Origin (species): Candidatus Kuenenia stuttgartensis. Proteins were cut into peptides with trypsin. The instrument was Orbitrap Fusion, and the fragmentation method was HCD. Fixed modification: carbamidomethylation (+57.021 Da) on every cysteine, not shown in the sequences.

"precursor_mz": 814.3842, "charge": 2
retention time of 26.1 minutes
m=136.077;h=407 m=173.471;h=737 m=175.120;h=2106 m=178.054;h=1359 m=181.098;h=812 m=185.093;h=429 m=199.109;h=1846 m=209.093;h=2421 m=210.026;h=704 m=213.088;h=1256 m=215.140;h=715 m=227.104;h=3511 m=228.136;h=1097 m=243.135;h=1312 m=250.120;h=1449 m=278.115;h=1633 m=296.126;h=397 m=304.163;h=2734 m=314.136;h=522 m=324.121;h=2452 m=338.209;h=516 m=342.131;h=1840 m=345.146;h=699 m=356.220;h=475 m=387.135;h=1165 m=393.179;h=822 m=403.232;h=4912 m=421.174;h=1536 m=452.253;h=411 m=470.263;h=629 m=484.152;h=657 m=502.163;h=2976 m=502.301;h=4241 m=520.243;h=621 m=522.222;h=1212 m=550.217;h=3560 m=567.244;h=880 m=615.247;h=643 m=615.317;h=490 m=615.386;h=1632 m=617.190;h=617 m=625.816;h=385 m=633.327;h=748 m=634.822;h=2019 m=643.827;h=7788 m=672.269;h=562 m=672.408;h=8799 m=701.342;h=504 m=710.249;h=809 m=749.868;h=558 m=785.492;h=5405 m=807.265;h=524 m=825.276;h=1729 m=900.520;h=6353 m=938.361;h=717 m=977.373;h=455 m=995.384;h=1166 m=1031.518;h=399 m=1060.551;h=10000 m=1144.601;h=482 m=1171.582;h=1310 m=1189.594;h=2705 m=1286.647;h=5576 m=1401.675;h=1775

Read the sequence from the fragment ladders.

Precursor: m/z 814.3842; charge: 2+; neutral mass: 1626.754 Da.

y ladder, read from the C-terminal end, beginning with water plus a proton (19.018):
y1 175.120: +156.102 = R
y2 304.163: +129.043 = E
y3 403.232: +99.069 = V
y4 502.301: +99.069 = V
y5 615.386: +113.085 = L/I
y6 672.408: +57.022 = G
y7 785.492: +113.084 = L/I
y8 900.520: +115.028 = D
y9 1060.551: +160.031 = C(+57.02)
y10 1189.594: +129.043 = E
y11 1286.647: +97.053 = P
y12 1401.675: +115.028 = D
Remaining mass between the last y ion and MH+: 226.09 = a gap that could be E + P

In the b series, reading runs from the N-terminus and begins at a proton (1.007):
b2 227.104: +226.097 = a gap that could be E + P
b3 342.131: +115.027 = D

These singly charged ions give only part of the sequence: (226.097 Da)DPECDLGLVVER. Read L as L or I.

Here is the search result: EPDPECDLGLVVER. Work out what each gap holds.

EP accounts for the 226.097 gap (calc. 226.095).
Whole peptide: calculated 1626.756 Da, measured 1626.754.

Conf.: secure, 99%
Interpreted peaks: {"175.120": "y1", "304.163": "y2", "403.232": "y3", "502.301": "y4", "615.386": "y5", "672.408": "y6", "785.492": "y7", "900.520": "y8", "1060.551": "y9", "1189.594": "y10", "1286.647": "y11", "643.827": "y11++", "1401.675": "y12", "701.342": "y12++", "749.868": "y13++", "227.104": "b2", "342.131": "b3", "1171.582": "y10-H2O", "634.822": "y11-H2O++", "209.093": "b2-H2O", "324.121": "b3-H2O", "421.174": "b4-H2O", "550.217": "b5-H2O", "710.249": "b6-H2O", "825.276": "b7-H2O", "938.361": "b8-H2O", "995.384": "b9-H2O", "199.109": "a2", "314.136": "a3", "185.093": "PD-CO internal", "213.088": "PD internal", "387.135": "PEC internal", "502.163": "DPEC internal", "615.247": "PECDL internal", "672.269": "PECDLG internal"}